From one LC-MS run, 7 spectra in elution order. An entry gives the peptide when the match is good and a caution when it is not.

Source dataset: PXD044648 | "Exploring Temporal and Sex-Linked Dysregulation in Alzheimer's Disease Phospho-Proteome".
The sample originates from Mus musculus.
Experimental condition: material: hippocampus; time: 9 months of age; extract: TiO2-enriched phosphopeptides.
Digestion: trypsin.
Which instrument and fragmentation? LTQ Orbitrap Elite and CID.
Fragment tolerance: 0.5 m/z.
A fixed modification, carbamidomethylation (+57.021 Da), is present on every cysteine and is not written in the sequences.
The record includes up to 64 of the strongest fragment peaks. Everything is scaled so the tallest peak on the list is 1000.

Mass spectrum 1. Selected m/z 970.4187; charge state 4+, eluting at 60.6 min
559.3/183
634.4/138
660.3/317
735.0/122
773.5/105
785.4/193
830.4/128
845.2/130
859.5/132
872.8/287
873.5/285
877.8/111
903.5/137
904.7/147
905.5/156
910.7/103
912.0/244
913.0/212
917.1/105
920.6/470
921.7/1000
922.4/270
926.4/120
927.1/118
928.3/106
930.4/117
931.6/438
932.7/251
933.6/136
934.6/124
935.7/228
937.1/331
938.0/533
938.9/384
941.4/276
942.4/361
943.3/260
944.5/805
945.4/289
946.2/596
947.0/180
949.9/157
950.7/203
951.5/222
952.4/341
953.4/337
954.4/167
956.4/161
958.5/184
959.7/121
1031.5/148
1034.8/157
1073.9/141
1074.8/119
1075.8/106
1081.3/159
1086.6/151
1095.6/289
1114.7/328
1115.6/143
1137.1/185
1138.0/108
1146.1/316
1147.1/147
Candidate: not identified

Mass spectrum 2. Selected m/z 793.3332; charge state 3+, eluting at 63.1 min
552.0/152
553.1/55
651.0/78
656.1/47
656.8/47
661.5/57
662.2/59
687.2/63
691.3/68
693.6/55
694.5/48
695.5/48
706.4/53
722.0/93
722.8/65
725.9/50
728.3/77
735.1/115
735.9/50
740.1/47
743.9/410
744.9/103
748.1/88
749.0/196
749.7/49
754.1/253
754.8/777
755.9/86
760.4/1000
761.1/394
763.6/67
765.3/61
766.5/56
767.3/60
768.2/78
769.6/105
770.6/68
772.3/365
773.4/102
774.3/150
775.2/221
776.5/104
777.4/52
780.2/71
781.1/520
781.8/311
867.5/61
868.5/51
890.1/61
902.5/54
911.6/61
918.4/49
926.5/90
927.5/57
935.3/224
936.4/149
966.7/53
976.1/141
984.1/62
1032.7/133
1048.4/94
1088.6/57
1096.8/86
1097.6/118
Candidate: no confident match

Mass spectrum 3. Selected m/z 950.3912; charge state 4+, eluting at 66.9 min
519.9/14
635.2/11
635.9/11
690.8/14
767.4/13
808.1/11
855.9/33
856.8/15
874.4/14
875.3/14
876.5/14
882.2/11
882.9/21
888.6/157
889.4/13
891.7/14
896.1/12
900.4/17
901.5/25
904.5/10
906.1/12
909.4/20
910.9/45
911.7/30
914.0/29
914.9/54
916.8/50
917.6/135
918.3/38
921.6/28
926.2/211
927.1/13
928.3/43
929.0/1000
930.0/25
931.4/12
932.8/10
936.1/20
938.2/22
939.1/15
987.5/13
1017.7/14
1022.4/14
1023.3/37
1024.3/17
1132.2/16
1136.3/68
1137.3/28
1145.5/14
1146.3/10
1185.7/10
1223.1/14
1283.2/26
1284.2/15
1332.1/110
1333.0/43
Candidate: LHES(ph)EEAFIPDDS(ph)SQYRTPS(ph)PGEQQQVQEVK
How sure: 15%
Also possible: LHES(ph)EEAFIPDDSSQYRT(ph)PS(ph)PGEQQQVQEVK (15%); LHES(ph)EEAFIPDDSS(ph)QYRTPS(ph)PGEQQQVQEVK (15%); something unlisted (55%)
Localization is not certain.
What each peak is for the leading candidate:
m/z 1332.1: y22++
m/z 888.6: y22+++
m/z 1023.3: b8
m/z 1283.2: y22-H3PO4++
m/z 1024.3: b8 isotope

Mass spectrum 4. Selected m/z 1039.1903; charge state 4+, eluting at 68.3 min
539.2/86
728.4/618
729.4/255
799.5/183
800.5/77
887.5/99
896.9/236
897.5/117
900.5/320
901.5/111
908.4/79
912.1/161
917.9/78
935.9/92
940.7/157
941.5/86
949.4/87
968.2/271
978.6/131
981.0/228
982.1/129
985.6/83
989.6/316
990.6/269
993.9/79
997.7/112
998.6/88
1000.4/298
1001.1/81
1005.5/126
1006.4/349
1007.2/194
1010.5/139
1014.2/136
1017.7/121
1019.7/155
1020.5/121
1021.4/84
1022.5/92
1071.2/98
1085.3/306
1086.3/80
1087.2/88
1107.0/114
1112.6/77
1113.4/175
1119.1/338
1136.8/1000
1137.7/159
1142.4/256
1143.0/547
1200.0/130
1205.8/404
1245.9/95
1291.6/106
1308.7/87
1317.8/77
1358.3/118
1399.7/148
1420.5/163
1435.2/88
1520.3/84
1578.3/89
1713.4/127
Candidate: ESPPQPPADDGAEEPGS(ph)ETSDAKST(ph)PTAEDVTAPLVDER as its M+1 isotope
How sure: 25%
Also possible: ESPPQPPADDGAEEPGS(ph)ETSDAKS(ph)TPTAEDVTAPLVDER as its M+1 isotope (15%); ESPPQPPADDGAEEPGS(ph)ETSDAKSTPT(ph)AEDVTAPLVDER as its M+1 isotope (10%); ESPPQPPADDGAEEPGSET(ph)SDAKST(ph)PTAEDVTAPLVDER as its M+1 isotope (5%); something unlisted (45%)
Localization is not certain.
What each peak is for the leading candidate:
m/z 728.4: y6
m/z 799.5: y7
m/z 900.5: y8
m/z 1142.4: y21++
m/z 912.1: y25+++
m/z 1205.8: y34+++
m/z 539.2: b5
m/z 1291.6: b13
m/z 1420.5: b14
m/z 1520.3: b29++
m/z 1713.4: b33++
m/z 1358.3: y25-H2O++
m/z 981.0: b20-H3PO4++
m/z 1006.4: a10
m/z 729.4: y6 isotope
m/z 800.5: y7 isotope
m/z 901.5: y8 isotope

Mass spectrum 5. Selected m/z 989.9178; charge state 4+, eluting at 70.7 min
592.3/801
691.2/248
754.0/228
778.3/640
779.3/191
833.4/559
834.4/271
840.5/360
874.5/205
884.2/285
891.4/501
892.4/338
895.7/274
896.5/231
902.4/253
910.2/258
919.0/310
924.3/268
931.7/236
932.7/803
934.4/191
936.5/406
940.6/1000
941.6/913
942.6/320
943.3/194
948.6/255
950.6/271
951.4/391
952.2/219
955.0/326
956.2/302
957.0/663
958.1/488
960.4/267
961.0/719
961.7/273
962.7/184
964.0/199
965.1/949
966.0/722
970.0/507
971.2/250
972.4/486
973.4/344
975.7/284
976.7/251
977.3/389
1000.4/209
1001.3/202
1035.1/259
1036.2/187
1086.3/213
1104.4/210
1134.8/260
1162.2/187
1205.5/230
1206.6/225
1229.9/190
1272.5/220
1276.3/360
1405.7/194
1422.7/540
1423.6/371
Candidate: APSPEPPTEEVAAETNST(ph)PDDLEAQDALS(ph)PETTEEK as its M+1 isotope
How sure: 50%
Also possible: APSPEPPTEEVAAETNS(ph)TPDDLEAQDALS(ph)PETTEEK as its M+1 isotope (30%); APSPEPPTEEVAAET(ph)NSTPDDLEAQDALS(ph)PETTEEK as its M+1 isotope (5%); something unlisted (15%)
Localization is not certain.
Protein match: NCK-interacting protein with SH3 domain (Nckipsd, Q9ESJ4)
What each peak is for the leading candidate:
m/z 833.4: y7
m/z 1000.4: y8
m/z 1276.3: y22++
m/z 1205.5: b12
m/z 1405.7: b14
m/z 1229.9: b23++
m/z 902.4: y8-H3PO4
m/z 965.1: parent-H3PO4++++
m/z 834.4: y7 isotope

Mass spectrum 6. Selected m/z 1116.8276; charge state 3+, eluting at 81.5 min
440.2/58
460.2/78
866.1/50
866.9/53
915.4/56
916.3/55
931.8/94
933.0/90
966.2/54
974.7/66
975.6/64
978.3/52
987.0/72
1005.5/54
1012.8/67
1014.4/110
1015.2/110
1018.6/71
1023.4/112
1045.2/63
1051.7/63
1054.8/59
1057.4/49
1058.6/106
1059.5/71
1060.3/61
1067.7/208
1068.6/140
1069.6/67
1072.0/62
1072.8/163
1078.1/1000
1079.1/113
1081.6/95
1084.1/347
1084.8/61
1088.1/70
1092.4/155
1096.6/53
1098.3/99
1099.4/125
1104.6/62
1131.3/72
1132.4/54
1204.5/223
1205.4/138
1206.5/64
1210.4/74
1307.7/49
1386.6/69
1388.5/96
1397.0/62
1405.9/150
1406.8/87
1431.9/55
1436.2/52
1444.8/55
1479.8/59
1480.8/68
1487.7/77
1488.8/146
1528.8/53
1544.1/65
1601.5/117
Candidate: KLES(ph)PPPSTNPFLEDETT(ph)PEM(ox)EELALEK as its M+1 isotope
How sure: 60%
Also possible: KLESPPPS(ph)TNPFLEDETT(ph)PEM(ox)EELALEK as its M+1 isotope (15%); KLES(ph)PPPSTNPFLEDET(ph)TPEM(ox)EELALEK as its M+1 isotope (10%); KLESPPPST(ph)NPFLEDETT(ph)PEM(ox)EELALEK as its M+1 isotope (5%)
Localization is not certain.
Protein match: Vacuolar protein sorting-associated protein 53 homolog (Vps53, Q8CCB4)
What each peak is for the leading candidate:
m/z 1204.5: y10
m/z 866.1: y14++
m/z 987.0: y16++
m/z 1405.9: y24++
m/z 1131.3: b10
m/z 1488.8: b13
m/z 866.9: b15++
m/z 931.8: b16++
m/z 1072.8: b18++
m/z 1444.8: b24++
m/z 440.2: b4-H3PO4
m/z 1023.4: b18-H3PO4++
m/z 1072.0: b19-H3PO4++
m/z 1487.7: b26-H3PO4++
m/z 1388.5: y12-H3PO4 or b23++
m/z 1601.5: b27++ or y27-H2O++
m/z 1084.1: parent-H3PO4+++
m/z 1132.4: b10 isotope
m/z 1205.4: y10 isotope

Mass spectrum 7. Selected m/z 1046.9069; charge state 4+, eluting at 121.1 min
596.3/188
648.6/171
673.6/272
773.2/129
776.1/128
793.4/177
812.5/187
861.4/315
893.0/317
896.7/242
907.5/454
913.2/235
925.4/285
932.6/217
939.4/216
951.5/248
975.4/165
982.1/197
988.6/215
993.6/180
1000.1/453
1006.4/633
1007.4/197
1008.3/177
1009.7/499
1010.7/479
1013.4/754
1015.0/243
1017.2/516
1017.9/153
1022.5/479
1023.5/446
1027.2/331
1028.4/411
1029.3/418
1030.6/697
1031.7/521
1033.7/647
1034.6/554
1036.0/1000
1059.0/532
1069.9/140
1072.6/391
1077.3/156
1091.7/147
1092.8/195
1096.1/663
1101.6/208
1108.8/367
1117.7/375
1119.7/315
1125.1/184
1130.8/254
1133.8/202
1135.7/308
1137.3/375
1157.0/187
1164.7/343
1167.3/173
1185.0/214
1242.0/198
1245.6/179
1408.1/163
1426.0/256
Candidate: no confident match